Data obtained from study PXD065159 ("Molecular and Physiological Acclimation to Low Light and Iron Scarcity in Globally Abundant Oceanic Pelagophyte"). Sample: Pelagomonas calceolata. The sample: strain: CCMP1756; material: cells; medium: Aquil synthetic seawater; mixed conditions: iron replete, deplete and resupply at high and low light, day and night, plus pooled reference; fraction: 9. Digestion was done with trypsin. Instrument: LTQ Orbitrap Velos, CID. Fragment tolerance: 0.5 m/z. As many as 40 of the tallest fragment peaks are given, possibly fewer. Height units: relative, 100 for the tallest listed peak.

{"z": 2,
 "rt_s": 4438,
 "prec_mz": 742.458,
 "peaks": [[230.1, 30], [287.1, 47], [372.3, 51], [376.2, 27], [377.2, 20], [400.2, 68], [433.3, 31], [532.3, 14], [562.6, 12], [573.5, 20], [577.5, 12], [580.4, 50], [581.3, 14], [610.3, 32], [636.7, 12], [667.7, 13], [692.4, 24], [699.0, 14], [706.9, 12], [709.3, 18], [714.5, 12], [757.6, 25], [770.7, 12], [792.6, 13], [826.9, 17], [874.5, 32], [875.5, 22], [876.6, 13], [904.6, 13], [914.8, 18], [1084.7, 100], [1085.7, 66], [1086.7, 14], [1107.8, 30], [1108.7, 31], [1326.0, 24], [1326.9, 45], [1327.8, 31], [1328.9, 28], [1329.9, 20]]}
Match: (+229.16)-GLPLFFFGK(+229.16) - almost certain, 99%
Mods: a TMT 6/10/11-plex tag on the N-terminus and a TMT 6/10/11-plex tag on K9
Chemical formula: C70[13C]8H116N12[15N]2O14
Share of listed intensity explained: 56%
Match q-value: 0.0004
Protein: Uncharacterized protein (PECAL_3P04480, A0A8J2WVX2)
Organism: Pelagomonas calceolata
Measured neutral mass: 1482.901 Da
Ion assignments: b1 at 287.1, a2 at 372.3, y1 at 376.2, b2 at 400.2, y2 at 433.3, y3 at 580.4, y3 isotope at 581.3, b4 at 610.3, b5 at 757.6, y5 at 874.5, y5 isotope at 875.5, b6 at 904.6, y7 at 1084.7, y7 isotope at 1085.7, b8 at 1108.7